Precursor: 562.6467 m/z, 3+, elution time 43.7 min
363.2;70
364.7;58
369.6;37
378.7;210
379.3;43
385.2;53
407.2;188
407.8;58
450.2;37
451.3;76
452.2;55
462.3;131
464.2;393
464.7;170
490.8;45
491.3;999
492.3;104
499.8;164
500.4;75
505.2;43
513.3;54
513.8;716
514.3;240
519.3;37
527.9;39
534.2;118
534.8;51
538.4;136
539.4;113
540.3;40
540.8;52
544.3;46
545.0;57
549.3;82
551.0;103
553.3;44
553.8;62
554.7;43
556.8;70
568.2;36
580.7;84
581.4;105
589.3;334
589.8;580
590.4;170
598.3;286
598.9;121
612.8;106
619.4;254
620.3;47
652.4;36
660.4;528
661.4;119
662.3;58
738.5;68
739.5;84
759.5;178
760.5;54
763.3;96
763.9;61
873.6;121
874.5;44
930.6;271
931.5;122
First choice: (+304.21)-ADQHGNVVVVSTR [99%]
Molecular formula: C65[13C]7H121N21[15N]2O23
Monoisotopic mass: 1684.9181 Da
Error: +0.1 ppm
Explained intensity: 60%
Bond coverage: 8 of 12
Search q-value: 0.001
From protein: biotin carboxylase (KY5_5057c, A0A291QF60)
Precursor neutral mass: 1684.918 Da
Order taken from the database: A1-D2, S11-R13
Matched peaks: [(363.2, "y3"), (462.3, "y4"), (660.4, "y6"), (759.5, "y7"), (873.6, "y8"), (930.6, "y9"), (534.2, "y10 2+"), (598.3, "y11 2+"), (491.3, "b2"), (619.4, "b3"), (378.7, "b4 2+"), (407.2, "b5 2+"), (464.2, "b6 2+"), (513.8, "b7 2+"), (612.8, "b9 2+"), (544.3, "y5-NH3"), (589.3, "y11-H2O 2+"), (492.3, "b2 iso1"), (620.3, "b3 iso1"), (661.4, "y6 iso1"), (760.5, "y7 iso1"), (874.5, "y8 iso1"), (931.5, "y9 iso1")]

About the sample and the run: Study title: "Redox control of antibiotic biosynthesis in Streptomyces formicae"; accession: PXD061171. The analysed material came from Streptomyces formicae. Recorded for this sample: material: whole-cell biomass; medium: SFM agar; time: 5 days growth. Digestion was done with trypsin. Acquisition: CID on Orbitrap Eclipse. The fragment scans are low resolution (about ±0.5 m/z).